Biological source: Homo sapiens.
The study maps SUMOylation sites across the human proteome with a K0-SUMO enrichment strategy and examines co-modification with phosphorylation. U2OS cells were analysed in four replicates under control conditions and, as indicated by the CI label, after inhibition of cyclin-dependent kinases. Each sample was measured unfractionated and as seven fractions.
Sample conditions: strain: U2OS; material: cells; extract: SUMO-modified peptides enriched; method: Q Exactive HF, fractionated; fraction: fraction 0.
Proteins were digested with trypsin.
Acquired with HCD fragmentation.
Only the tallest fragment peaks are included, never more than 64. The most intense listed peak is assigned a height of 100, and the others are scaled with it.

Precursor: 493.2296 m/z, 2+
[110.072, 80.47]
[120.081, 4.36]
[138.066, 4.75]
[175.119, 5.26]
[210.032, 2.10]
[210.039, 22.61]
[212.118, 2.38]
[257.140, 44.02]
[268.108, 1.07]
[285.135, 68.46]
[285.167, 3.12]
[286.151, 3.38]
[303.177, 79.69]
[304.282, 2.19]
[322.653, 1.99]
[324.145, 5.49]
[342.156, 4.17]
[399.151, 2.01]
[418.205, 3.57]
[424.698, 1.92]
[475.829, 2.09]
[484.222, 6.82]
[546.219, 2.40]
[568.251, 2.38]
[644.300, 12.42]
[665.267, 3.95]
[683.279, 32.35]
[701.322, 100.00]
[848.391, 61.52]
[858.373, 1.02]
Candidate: HFGPEDQR - secure, 99%
Mods: none | Chemical formula: C42H60N14O14 | Calculated monoisotopic mass: 984.4413 Da | Mass error: +3.3 ppm | Explained intensity: 93% | From protein: Uncharacterized protein C14orf93 (C14orf93, Q9H972) | Residues: 410-417 | Protein's organism: Homo sapiens
Peak assignments:
[110.072, 80.47] "imm. H"
[120.081, 4.36] "imm. F"
[138.066, 4.75] "?"
[175.119, 5.26] "y1"
[210.032, 2.10] "?"
[210.039, 22.61] "?"
[212.118, 2.38] "?"
[257.140, 44.02] "a2"
[268.108, 1.07] "?"
[285.135, 68.46] "b2"
[285.167, 3.12] "y2-H2O"
[286.151, 3.38] "y2-NH3"
[303.177, 79.69] "y2"
[304.282, 2.19] "?"
[322.653, 1.99] "y5^2"
[324.145, 5.49] "b3-H2O"
[342.156, 4.17] "b3"
[399.151, 2.01] "GPED internal"
[418.205, 3.57] "y3"
[424.698, 1.92] "y7^2"
[475.829, 2.09] "?"
[484.222, 6.82] "parent-H2O^2"
[546.219, 2.40] "?"
[568.251, 2.38] "b5"
[644.300, 12.42] "y5"
[665.267, 3.95] "b6-H2O"
[683.279, 32.35] "b6"
[701.322, 100.00] "y6"
[848.391, 61.52] "y7"
[858.373, 1.02] "?"